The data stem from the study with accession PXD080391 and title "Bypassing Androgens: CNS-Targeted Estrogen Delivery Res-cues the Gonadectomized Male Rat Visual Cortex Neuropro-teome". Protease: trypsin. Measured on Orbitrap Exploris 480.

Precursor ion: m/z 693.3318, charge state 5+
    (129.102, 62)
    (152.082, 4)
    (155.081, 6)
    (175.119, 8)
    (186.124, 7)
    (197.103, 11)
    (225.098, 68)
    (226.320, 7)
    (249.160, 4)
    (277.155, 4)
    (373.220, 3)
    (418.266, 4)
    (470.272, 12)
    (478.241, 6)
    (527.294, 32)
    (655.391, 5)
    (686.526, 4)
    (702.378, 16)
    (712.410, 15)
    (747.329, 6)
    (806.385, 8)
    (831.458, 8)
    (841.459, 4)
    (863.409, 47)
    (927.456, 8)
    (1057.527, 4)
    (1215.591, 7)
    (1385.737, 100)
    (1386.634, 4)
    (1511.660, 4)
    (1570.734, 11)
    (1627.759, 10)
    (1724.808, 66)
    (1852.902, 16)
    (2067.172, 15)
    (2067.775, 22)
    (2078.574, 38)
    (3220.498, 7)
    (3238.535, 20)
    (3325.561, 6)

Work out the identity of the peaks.
PG internal = 155.081, y1 = 175.119, GK internal = 186.124, a2 = 197.103, b2 = 225.098, y3 = 373.220, y4 = 470.272, b5 = 478.241, y5 = 527.294, y6 = 655.391, y7 = 712.410, b14-18(2+) = 747.329, y8 = 841.459, y10 = 1057.527, y12 = 1215.591, b14 = 1511.660, y15 = 1570.734, y16 = 1627.759, y17 = 1724.808, y18 = 1852.902, y31-18 = 3220.498, y31 = 3238.535, y32 = 3325.561

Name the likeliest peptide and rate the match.
- HSPGVSKEDSEEQTVKPGPEEGTSEEGKGPPTR (0.99)

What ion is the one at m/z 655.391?
Peak at m/z 655.391, assigned y6: the last 6 residues (KGPPTR), charge 1+.

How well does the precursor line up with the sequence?
We calculate m/z 693.3309, so the error is +1.3 ppm.